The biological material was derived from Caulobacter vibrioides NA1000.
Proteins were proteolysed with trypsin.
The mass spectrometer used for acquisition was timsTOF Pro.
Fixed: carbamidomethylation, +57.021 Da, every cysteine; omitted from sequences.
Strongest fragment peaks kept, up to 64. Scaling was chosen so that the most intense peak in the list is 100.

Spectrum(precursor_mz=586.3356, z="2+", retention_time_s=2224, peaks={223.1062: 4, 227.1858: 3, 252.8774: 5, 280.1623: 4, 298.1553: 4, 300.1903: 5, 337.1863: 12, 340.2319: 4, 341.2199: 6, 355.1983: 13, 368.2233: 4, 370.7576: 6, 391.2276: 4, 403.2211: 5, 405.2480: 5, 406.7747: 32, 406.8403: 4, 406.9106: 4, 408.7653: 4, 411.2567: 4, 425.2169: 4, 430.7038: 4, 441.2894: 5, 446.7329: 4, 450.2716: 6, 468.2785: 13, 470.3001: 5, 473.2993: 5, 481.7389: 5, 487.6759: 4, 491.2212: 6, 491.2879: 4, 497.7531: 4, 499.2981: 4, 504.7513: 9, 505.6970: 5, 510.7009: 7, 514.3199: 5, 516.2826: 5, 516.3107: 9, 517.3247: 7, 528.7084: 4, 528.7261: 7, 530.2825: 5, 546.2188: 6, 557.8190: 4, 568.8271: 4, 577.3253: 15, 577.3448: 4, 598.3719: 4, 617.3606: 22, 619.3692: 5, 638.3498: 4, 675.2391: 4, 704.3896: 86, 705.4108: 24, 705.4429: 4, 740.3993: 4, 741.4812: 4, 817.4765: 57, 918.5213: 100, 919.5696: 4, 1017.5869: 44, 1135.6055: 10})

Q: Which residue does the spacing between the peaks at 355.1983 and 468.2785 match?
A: Observed difference: 113.0802. Matching residue: leucine or isoleucine (L/I). Residue mass: 113.0841.

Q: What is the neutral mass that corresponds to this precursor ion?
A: A neutral mass of 1170.657 Da follows from (m/z − 1.00728) × 2.

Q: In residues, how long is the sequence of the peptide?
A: 11 residues long.

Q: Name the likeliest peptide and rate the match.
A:
1) GPVTLSTLVER (99%)

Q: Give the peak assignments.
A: y4 = 516.3107, y5 = 617.3606, y6 = 704.3896, y7 = 817.4765, y8 = 918.5213, y9 = 1017.5869, y10++ = 557.8190, b4 = 355.1983, b5 = 468.2785, b4-H2O = 337.1863, b5-H2O = 450.2716, b7-H2O = 638.3498, parent-H2O++ = 577.3253, internal-PVTL = 411.2567

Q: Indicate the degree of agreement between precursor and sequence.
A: That is an error of -3.6 ppm, since the calculated m/z is 586.3377.

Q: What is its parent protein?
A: DNA-binding transcriptional regulator NtrC (ntrC, A0A0H3C8A1), residues 391 to 401.